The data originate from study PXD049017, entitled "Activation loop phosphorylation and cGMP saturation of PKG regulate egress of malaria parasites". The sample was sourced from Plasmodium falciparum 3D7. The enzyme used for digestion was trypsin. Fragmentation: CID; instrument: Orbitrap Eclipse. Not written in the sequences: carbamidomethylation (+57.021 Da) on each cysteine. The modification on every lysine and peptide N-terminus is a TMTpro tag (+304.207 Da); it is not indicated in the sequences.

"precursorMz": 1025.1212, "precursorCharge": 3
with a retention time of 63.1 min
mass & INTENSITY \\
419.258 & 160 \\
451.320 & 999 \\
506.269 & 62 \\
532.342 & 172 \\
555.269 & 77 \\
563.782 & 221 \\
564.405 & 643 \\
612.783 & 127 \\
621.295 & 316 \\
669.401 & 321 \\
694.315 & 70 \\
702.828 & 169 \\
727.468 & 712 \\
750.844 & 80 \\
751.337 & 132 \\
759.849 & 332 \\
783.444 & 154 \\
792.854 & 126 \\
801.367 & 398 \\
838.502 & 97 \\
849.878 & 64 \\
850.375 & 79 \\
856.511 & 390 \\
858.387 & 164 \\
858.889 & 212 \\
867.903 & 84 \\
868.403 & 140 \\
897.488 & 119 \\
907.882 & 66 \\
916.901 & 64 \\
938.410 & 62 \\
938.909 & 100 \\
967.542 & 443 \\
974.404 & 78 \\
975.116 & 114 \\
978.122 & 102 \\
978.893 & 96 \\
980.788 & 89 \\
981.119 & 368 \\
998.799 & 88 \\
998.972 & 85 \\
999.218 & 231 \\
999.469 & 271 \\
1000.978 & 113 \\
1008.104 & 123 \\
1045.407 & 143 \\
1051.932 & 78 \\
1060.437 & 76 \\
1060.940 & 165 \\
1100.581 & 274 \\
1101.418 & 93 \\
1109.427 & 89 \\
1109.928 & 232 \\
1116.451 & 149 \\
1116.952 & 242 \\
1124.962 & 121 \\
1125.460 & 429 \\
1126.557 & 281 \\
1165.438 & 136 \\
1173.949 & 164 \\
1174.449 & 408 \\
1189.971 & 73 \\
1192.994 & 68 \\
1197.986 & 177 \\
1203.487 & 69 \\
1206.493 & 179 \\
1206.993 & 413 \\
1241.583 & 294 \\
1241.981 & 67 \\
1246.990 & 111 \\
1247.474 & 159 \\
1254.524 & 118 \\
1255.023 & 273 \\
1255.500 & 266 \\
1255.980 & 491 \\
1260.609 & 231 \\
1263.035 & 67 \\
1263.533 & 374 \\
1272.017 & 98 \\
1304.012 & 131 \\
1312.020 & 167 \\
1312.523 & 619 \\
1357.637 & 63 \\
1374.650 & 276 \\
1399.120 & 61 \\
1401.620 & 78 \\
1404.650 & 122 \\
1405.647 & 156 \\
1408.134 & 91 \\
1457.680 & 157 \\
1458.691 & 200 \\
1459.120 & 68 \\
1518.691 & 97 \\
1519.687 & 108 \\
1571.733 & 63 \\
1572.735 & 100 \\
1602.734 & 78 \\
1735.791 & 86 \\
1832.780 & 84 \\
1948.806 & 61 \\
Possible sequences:
  NIHNNNDDYNT(ph)NCDEEYIK - 99%
Formula: C113[13C]14H192N31[15N]4O49PS
Monoisotopic mass: 3072.3418 Da
Precursor error: +0.0 ppm
Bond coverage: 17 of 18
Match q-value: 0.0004
From protein: Proteasome activator complex subunit 4, putative (PF3D7_0812100, Q8IAV6)
Measured neutral mass: 3072.342 Da
Marked peaks: {"b(1)+": 419.258, "y(1)+": 451.320, "b(6)++": 506.269, "b(2)+": 532.342, "b(7)-NH3++": 555.269, "b(7)++": 563.782, "y(2)+": 564.405, "b(8)-NH3++": 612.783, "b(8)++": 621.295, "b(3)+": 669.401, "b(9)-NH3++": 694.315, "b(9)++": 702.828, "y(3)+": 727.468, "b(10)-H2O++": 750.844, "b(10)-NH3++": 751.337, "b(10)++": 759.849, "b(4)+": 783.444, "b(11)-H3PO4++": 801.367, "y(4)-H2O+": 838.502, "y(4)+": 856.511, "b(12)-H3PO4++": 858.387, "b(12)-H3PO4++ isotope": 858.889, "y(11)-H3PO4++": 867.903, "y(11)-H3PO4++ isotope": 868.403, "b(5)+": 897.488, "y(11)-H2O++": 907.882, "b(13)-H3PO4++": 938.410, "b(13)-H3PO4++ isotope": 938.909, "y(5)-H2O+": 967.542, "y(12)++": 974.404, "b(15)-H3PO4++": 1060.437, "b(15)-H3PO4++ isotope": 1060.940, "y(6)+": 1100.581, "b(15)++": 1109.427, "b(15)++ isotope": 1109.928, "b(16)-H3PO4++": 1124.962, "b(7)+": 1126.557, "b(16)-NH3++": 1165.438, "b(16)++": 1173.949, "b(16)++ isotope": 1174.449, "b(17)-H3PO4++": 1206.493, "b(17)-H3PO4++ isotope": 1206.993, "b(8)+": 1241.583, "y(7)+": 1260.609, "b(18)-H3PO4++": 1263.035, "b(18)++": 1312.020, "y(8)-NH3+": 1357.637, "y(8)+": 1374.650, "b(9)+": 1404.650, "b(9)+ isotope": 1405.647, "y(9)-H3PO4+": 1457.680, "y(9)-H3PO4+ isotope": 1458.691, "b(10)+": 1518.691, "b(10)+ isotope": 1519.687, "y(10)-H3PO4+": 1571.733, "y(10)-H3PO4+ isotope": 1572.735, "y(11)+": 1832.780}